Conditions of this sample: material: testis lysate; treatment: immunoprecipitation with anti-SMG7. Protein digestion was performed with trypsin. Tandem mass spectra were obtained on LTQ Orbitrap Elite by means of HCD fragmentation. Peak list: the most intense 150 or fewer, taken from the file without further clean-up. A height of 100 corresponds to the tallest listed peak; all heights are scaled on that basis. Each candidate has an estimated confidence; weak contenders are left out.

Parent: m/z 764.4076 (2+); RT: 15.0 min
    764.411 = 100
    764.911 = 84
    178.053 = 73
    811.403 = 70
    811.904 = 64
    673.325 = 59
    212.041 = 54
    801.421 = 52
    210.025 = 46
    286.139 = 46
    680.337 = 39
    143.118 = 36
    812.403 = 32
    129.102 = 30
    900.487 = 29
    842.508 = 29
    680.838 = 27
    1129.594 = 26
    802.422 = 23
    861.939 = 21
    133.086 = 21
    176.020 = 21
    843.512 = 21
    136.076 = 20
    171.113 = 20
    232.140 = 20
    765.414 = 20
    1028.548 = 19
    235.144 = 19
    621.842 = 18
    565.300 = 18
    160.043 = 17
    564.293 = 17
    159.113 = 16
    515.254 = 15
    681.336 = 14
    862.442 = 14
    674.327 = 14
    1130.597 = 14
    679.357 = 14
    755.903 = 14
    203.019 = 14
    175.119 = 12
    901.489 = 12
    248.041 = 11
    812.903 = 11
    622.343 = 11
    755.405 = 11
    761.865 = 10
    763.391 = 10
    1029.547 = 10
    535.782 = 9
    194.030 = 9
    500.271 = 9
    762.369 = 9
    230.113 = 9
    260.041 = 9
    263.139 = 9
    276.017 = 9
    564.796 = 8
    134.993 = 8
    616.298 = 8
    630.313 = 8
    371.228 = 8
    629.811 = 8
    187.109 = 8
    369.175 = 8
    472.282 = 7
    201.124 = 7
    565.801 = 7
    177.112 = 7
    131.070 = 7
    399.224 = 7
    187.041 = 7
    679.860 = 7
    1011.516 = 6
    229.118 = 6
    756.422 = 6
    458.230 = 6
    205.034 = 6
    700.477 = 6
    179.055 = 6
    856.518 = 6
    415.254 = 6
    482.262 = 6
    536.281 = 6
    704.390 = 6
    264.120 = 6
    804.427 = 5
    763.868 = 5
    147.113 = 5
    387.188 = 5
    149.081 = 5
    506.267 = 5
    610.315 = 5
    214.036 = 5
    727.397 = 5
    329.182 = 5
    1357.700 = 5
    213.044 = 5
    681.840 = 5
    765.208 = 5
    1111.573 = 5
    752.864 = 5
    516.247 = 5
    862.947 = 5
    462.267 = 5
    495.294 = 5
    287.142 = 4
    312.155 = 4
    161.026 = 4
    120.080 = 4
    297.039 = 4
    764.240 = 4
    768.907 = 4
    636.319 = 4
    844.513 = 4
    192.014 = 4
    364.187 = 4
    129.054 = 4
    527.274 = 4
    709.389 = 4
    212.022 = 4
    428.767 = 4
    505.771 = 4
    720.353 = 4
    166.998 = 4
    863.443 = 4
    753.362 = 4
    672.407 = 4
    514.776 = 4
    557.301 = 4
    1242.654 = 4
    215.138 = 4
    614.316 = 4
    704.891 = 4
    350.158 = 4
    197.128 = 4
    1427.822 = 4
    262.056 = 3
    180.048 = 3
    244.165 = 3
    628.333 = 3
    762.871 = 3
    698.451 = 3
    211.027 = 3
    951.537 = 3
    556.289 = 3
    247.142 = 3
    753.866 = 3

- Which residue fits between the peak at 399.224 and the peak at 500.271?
  Gap 101.047: threonine (T), residue mass 101.048.

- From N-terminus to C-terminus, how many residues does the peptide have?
  15 amino acid residues.

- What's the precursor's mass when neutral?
  By the relation M = (m/z − 1.00728) × 2, M is 1526.801 Da.

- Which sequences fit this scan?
  GIDLTQVKGTGPEGR
Match confidence: 99%
Other candidates: nothing close

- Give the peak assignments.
    175.12 y1
  232.14 y2
  458.23 y4
  515.25 y5
  616.30 y6
  673.33 y7
  801.42 y8
  900.49 y9
  1028.55 y10
  514.78 y10^2
  1129.59 y11
  565.30 y11^2
  621.84 y12^2
  1357.70 y13
  679.36 y13^2
  171.11 b2
  286.14 b3
  399.22 b4
  500.27 b5
  628.33 b6
  727.40 b7
  1011.52 y10-17
  505.77 y10-18^2
  506.27 y10-17^2
  482.26 b5-18
  610.32 b6-18
  709.39 b7-18
  143.12 a2
  371.23 a4
  755.41 prec-18^2
  764.41 prec^2
  329.18 internal TQV
  287.14 b3 iso1
  565.80 y11^2 iso1
  622.34 y12^2 iso1
  674.33 y7 iso1
  679.86 y13^2 iso1
  755.90 prec-18^2 iso1
  764.91 prec^2 iso1
  765.41 prec^2 iso2
  802.42 y8 iso1
  901.49 y9 iso1
  1029.55 y10 iso1
  1130.60 y11 iso1